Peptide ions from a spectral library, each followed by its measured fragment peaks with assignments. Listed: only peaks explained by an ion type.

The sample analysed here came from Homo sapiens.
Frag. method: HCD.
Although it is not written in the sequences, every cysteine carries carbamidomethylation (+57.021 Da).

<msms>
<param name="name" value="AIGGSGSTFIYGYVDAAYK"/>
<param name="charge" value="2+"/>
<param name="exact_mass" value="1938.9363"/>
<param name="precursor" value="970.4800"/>
<Mz>1049.497 886.434 1162.576 567.281 452.255 310.178 666.345 157.134 136.076 1309.651 147.113 1410.698 381.214 202.083 129.103 829.406 185.129 120.081 258.108 425.216 130.086 184.072</Mz>
<rel_int>999 627 478 380 371 319 281 241 237 193 177 113 94 86 81 72 67 65 64 59 47 40</rel_int>
<ion>"y9" "y8" "y10" "y5" "y4" "y2" "y6" "a2" "imm Y" "y11" "y1" "y12" "y3" "internal GGS" "y1-H2O" "y7" "b2" "imm F" "internal DAA" "b6-H2O" "y1-NH3" "internal GGS-H2O"</ion>
</msms>
Posterior probability: 0.99

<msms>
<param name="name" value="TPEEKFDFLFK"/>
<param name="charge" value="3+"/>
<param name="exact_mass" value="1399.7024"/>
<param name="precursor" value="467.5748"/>
<Mz>129.102 120.081 554.333 147.113 294.181 199.108 130.086 171.113 816.429 669.361 227.102 407.265 1073.556 356.144 263.101 650.328 1107.535 235.108 261.160 276.170 328.148 233.165 277.151</Mz>
<rel_int>999 908 717 657 523 488 465 407 276 263 246 235 104 91 85 78 75 72 62 55 51 49 46</rel_int>
<ion>"y1-H2O" "imm F" "y4" "y1" "y2" "b2" "y1-NH3" "a2" "y6" "y5" "internal PE" "y3" "y8" "internal PEE" "internal FD" "y10^2" "b9" "internal FD-CO" "internal FL" "y2-H2O" "b3" "internal FL-CO" "y2-NH3"</ion>
</msms>
Posterior probability: 0.99

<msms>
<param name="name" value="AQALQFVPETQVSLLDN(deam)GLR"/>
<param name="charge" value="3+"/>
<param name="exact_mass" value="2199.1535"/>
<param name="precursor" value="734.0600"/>
<Mz>345.225 888.482 460.252 688.362 575.280 227.103 987.553 271.140 175.119 456.208 200.103 758.422 801.445 310.140 230.114 328.151 199.108 242.150 201.124 670.352 313.187 659.351 173.128 1115.606 741.390 169.098 171.113 212.103 187.108</Mz>
<rel_int>999 993 848 563 503 451 444 418 370 330 329 259 244 240 226 212 186 184 171 168 165 159 149 79 78 72 70 68 67</rel_int>
<ion>"y3" "y8" "y4" "y6" "y5" "internal PE" "y9" "b3" "y1" "internal PETQ" "b2" "b7" "y7" "internal PET-H2O" "internal TQ" "internal PET" "internal PE-CO" "internal LQ" "internal SL" "y6-H2O" "internal QAL" "b6" "internal SL-CO" "y10" "b7-NH3" "internal VS-H2O" "internal GL" "internal TQ-H2O" "internal VS"</ion>
</msms>
Posterior probability: 0.99